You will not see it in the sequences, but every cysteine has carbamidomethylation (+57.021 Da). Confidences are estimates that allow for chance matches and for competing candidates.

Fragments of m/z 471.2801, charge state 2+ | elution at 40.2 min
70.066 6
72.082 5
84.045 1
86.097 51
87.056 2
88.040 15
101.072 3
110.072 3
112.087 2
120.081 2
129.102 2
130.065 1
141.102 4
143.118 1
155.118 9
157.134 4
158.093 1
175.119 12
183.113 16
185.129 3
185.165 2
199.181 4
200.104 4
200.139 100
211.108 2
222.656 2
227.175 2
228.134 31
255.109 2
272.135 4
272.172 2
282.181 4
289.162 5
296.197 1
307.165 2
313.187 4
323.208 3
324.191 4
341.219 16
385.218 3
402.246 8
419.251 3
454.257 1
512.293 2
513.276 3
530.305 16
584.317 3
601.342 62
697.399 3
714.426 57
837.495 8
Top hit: NLLAQLNR
Confidence: 0.99
Formula: C40H72N14O12 | Monoisotopic mass: 940.5454 Da | Mass error: +0.2 ppm | Protein: Leucine-binding protein domain-containing protein (FRAAL5631, Q0RE48) | Location: 358-365 | Protein's organism: Frankia alni | Neutral mass: 940.546 Da
Fragment ions: immonium Q-NH3 at 84.05 | immonium L/I at 86.10 | a1 at 87.06 | immonium Q at 101.07 | immonium R-NH3 at 112.09 | internal-LA-CO at 157.13 | y1-NH3 at 158.09 | y1 at 175.12 | internal-LA at 185.13 | internal-LL-CO at 199.18 | internal-AQ at 200.10 | a2 at 200.14 | b2-NH3 at 211.11 | internal-LL at 227.18 | b2 at 228.13 | y2-NH3 at 272.14 | y2 at 289.16 | internal-LAQ at 313.19 | b3-H2O at 323.21 | b3-NH3 at 324.19 | b3 at 341.22 | y3-NH3 at 385.22 | y3 at 402.25 | y4-H2O at 512.29 | y4-NH3 at 513.28 | y4 at 530.31 | y5-NH3 at 584.32 | y5 at 601.34 | y6-NH3 at 697.40 | y6 at 714.43

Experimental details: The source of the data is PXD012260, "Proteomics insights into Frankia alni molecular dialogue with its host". The biological material was derived from Frankia alni ACN14a. Sample conditions: strain: ACN14a. Proteins were cut into peptides with trypsin. Tandem mass spectra were obtained on Q Exactive.